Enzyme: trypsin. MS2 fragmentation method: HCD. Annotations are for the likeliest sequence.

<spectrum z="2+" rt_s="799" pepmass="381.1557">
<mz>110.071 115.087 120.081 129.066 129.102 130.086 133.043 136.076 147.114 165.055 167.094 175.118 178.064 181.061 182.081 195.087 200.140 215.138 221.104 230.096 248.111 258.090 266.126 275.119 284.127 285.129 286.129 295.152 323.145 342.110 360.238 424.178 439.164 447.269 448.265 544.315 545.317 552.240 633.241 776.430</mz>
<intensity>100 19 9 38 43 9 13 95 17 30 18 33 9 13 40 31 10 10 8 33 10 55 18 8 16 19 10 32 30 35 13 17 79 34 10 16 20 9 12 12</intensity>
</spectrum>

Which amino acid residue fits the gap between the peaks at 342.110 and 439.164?
A difference of 97.054 is observed; it matches proline (P), residue mass 97.053.

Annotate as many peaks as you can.
mz,ion
110.071,immonium H
129.066,b_2+
133.043,immonium C(cam)
136.076,immonium Y
167.094,internal GH-CO
182.081,y_1+
195.087,internal GH
230.096,internal PC[Carbamidomethyl]-CO
258.090,internal PC[Carbamidomethyl]
266.126,internal AGH
295.152,a_4+
323.145,b_4+
342.110,y_2+
439.164,y_3+
633.241,y_5+

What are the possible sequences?
GAGHPC[Carbamidomethyl]Y, probability 90%

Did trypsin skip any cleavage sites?
No missed sites.

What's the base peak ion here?
The ion observed at m/z 110.071 is immonium H. It represents the immonium ion of histidine.

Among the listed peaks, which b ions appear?
b2 and b4.